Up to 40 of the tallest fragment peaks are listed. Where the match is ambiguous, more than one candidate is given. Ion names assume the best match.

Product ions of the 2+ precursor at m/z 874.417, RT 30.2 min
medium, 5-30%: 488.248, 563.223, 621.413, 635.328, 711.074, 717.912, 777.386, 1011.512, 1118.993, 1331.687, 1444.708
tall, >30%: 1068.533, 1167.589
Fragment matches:
- 1011.512: y8
- 1068.533: y9
- 1444.708: y13
Top candidate: AMTGGYVGQTFFPRCI, 90%
PTMs: none
Monoisotopic mass: 1746.8222 Da
Intensity explained: 44%
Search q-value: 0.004
Protein match: NEDD8-conjugating enzyme Ubc12 (RCE1, Q9SDY5)
Residues: 169-184
Neutral mass: 1746.819 Da
Residues the ladder does not order: A1-T3, G4-V7, Q9-I16

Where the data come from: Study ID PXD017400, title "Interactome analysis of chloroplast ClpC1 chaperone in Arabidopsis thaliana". Species sampled: Arabidopsis thaliana. Recorded for this sample: material: rosette leaf, StrepTactin affinity eluate. Peptides were generated by digestion with trypsin. Instrument = Q Exactive.